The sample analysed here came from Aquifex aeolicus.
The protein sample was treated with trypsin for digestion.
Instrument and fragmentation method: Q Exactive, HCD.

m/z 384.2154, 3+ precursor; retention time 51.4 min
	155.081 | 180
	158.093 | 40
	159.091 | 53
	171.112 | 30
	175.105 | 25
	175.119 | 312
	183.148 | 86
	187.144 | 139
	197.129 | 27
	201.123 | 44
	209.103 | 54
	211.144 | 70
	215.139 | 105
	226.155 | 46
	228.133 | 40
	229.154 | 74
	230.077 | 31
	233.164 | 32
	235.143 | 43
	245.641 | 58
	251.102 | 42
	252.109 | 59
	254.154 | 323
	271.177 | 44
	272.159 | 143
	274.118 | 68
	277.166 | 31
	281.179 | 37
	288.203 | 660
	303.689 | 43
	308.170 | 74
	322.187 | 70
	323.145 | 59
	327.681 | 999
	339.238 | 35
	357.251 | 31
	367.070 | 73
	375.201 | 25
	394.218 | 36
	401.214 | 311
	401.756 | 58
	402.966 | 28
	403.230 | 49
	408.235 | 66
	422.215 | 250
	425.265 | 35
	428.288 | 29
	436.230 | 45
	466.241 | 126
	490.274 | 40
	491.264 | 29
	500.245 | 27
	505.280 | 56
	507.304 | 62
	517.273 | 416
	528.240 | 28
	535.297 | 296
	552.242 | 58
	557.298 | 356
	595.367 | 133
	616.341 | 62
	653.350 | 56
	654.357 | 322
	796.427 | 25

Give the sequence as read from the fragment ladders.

Converting the precursor at m/z 384.2154 (3+) to neutral mass gives 1149.624 Da.

y series, read from the C-terminus, starting from water plus a proton (19.018):
y1 175.119: +156.101 = R
y2 288.203: +113.084 = L/I
y3 403.230: +115.027 = D
y4 517.273: +114.043 = N
y5 616.341: +99.068 = V
Last y ion to MH+: 534.29 = a gap, left open

b ions read from the N-terminal end; the starting point is a proton (1.007):
b2 171.112: +170.105 = a gap (could be A + V, or G + L/I, in either order)
b3 308.170: +137.058 = H
b4 422.215: +114.045 = N
b5 535.297: +113.082 = L/I

Result: [170.105 Da]HNLVNDLR, incomplete where a mass is shown. Read L as L or I.

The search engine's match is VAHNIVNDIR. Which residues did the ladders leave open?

170.105 Da is VA, whose residues add up to 170.106.
Total: 1149.625 Da calculated, 1149.624 Da from the precursor.

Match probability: 0.99
Peak labels: 158.093 = y1-NH3 | 171.112 = b2 | 175.119 = y1 | 271.177 = y2-NH3 | 288.203 = y2 | 308.170 = b3 | 323.145 = int AHN | 394.218 = a4 | 403.230 = y3 | 422.215 = b4 | 436.230 = int AHNI | 500.245 = y4-NH3 | 507.304 = a5 | 517.273 = y4 | 535.297 = b5 | 616.341 = y5